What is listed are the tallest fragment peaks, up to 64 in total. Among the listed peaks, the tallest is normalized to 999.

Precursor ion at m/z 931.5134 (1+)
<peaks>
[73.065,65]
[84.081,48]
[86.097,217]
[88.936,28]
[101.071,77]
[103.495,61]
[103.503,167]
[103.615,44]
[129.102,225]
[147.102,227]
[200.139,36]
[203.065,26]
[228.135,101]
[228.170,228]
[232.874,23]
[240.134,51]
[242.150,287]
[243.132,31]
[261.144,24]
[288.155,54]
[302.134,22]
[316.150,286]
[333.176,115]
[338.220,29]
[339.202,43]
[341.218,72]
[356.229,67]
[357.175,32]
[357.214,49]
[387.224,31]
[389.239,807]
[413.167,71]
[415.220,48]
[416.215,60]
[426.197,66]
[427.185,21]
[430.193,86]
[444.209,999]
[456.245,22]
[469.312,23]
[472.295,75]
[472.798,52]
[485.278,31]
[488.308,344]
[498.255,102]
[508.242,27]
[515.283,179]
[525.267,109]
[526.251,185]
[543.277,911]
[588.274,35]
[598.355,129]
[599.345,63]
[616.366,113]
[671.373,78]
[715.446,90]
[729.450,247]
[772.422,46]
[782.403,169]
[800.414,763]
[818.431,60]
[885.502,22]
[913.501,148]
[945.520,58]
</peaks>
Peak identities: 261.144 y(2) | 389.239 y(3) | 488.308 y(4) | 616.366 y(5) | 729.450 y(6) | 203.065 b(2) | 316.150 b(3) | 444.209 b(4) | 543.277 b(5) | 671.373 b(6) | 800.414 b(7) | 243.132 y(2)-H2O | 598.355 y(5)-H2O | 599.345 y(5)-NH3 | 426.197 b(4)-H2O | 427.185 b(4)-NH3 | 525.267 b(5)-H2O | 526.251 b(5)-NH3 | 782.403 b(7)-H2O | 288.155 a(3) | 416.215 a(4) | 515.283 a(5) | 772.422 a(7) | 913.501 parent-H2O | 200.139 internal QV-CO | 228.135 internal QV | 228.170 internal VK | 242.150 internal IQ | 339.202 internal VKE-H2O | 341.218 internal IQV | 356.229 internal QVK | 357.175 internal DIQ | 357.214 internal VKE | 456.245 internal DIQV | 469.312 internal IQVK | 84.081 immonium K-NH3 | 86.097 immonium L/I | 101.071 immonium Q
Leading candidate: SDIQVKEL
Est. probability: 99%
Competing matches: n/a
Calculated mass: 930.5022 Da; Protein match: Stathmin (STMN1, P16949); Residues: 4-11; Protein's organism: Homo sapiens; Measured neutral mass: 930.506 Da; Residues whose order the peaks leave open: S1-D2

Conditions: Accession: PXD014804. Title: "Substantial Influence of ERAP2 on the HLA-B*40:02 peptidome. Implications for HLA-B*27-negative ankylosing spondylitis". Sample source (organism): Homo sapiens. Sample conditions: strain: HMy2.C1R transfected with HLA-B*40:02; material: B lymphoblastoid cells; extract: HLA class I-bound peptides (W6/32 immunoaffinity, acid elution). Proteolytic digestion was not part of the sample preparation. Tandem mass spectra were obtained on Q Exactive by means of HCD fragmentation.